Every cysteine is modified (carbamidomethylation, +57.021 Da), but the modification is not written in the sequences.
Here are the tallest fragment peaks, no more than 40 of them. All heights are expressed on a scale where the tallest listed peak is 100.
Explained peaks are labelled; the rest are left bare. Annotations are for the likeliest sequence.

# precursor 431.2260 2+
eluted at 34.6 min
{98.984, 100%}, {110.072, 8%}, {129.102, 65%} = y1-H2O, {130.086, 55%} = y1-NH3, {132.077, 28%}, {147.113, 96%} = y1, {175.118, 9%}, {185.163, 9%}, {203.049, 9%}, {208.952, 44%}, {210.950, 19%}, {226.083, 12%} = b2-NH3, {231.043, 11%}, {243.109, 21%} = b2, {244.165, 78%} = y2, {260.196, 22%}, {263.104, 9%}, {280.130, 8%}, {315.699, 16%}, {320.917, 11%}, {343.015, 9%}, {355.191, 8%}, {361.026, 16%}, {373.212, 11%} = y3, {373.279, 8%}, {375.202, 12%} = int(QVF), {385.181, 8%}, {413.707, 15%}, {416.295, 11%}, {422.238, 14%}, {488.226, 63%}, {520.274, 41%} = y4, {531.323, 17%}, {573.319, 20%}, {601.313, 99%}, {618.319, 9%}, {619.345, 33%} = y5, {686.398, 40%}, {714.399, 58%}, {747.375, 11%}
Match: NQVFEPK
Conf.: 0.99
Chemical formula: C39H60N10O12
Mass error: -2.1 ppm
Bond coverage: 5 of 6
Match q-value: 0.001
Measured neutral mass: 860.437 Da

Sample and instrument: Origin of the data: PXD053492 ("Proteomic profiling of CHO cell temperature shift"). Species sampled: Cricetulus griseus. Sample conditions: strain: CHO-K1 (monoclonal antibody producing); material: cells; medium: SFM-II; treatment: 37 °C (no shift). The proteins had been digested by trypsin. Measured on Orbitrap Eclipse (HCD).